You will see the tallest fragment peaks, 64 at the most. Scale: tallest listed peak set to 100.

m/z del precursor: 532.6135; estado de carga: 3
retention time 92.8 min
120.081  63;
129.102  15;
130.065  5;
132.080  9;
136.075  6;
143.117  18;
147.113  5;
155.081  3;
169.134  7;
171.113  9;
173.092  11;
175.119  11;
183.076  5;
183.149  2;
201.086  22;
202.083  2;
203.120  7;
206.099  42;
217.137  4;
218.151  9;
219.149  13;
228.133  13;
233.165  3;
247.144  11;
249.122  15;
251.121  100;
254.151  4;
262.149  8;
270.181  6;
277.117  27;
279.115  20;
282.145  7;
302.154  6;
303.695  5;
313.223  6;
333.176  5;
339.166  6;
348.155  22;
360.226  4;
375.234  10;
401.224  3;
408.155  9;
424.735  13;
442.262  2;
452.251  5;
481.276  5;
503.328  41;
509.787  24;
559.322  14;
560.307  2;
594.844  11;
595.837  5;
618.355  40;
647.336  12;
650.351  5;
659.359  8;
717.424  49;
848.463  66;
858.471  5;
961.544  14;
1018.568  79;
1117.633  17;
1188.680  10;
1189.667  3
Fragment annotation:
ion	m/z
y1	175.119
y2	262.149
y3	375.234
y4	503.328
y5	618.355
y6	717.424
y7	848.463
y7²⁺	424.735
y8	961.544
y8²⁺	481.276
y9	1018.568
y9²⁺	509.787
y10	1117.633
y10²⁺	559.322
y11	1188.680
y11²⁺	594.844
y12²⁺	659.359
b2	279.115
b3	408.155
y12-H2O²⁺	650.351
a2	251.121
int. AV-CO	143.117
int. AV	171.113
int. EA-CO	173.092
int. EA-H2O	183.076
int. EA	201.086
int. AVG	228.133
int. FE-CO	249.122
int. VGL	270.181
int. FE	277.117
int. GLM	302.154
int. FEA	348.155
int. VGLM	401.224
imm(F)	120.081
Matches:
  MFEAVGLMVDKLSR	high, 99%
PTMs: none; Molecular formula: C70H118N18O20S2; Precursor mass error: -1.5 ppm; Backbone bonds with an ion: 12 of 13; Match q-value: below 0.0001; Protein's organism: Streptococcus mutans

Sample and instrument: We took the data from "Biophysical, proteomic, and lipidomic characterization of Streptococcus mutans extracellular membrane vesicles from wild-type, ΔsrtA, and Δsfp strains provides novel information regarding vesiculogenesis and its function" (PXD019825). organism=Streptococcus mutans serotype C. Sample conditions: material: cytoplasmic membrane; medium: Terleckyj defined medium; genotype: srtA deletion. The enzyme used for digestion was trypsin. Spectrometer: Q Exactive HF.